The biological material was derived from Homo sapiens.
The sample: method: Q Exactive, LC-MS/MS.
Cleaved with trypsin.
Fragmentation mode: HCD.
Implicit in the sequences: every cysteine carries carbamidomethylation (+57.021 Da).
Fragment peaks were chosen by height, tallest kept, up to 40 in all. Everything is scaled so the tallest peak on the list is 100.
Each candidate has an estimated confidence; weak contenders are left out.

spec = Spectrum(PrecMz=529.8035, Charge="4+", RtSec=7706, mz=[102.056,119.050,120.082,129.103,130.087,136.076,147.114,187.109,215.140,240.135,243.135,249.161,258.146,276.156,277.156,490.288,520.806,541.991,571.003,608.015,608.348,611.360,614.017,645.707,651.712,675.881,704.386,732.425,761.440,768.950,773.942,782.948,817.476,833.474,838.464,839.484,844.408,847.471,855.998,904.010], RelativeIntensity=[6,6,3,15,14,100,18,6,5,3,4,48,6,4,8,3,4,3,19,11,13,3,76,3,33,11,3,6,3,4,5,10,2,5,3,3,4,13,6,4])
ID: YLESAGARVVPVRLDLTEK
Confidence: 90%
PTMs: none
Error: +7.6 ppm
Share of listed intensity explained: 74%
Bonds covered: 7 of 18
From protein: Gamma-glutamyl hydrolase (GGH, Q92820)
Species: Homo sapiens
Neutral mass: 2115.185 Da
Stretches of unproven order: A5-D15, L16-T17
Peak labels: 102.06 = imm E; 129.10 = y(1)-H2O+; 130.09 = y(1)-NH3+; 136.08 = imm Y; 147.11 = y(1)+; 215.14 = internal-LT; 243.14 = internal-LE; 249.16 = a(2)+; 258.15 = y(2)-H2O+; 276.16 = y(2)+; 277.16 = b(2)+; 490.29 = y(4)+; 541.99 = y(15)+++; 571.00 = y(16)+++; 614.02 = y(17)+++; 651.71 = y(18)+++; 856.00 = y(16)++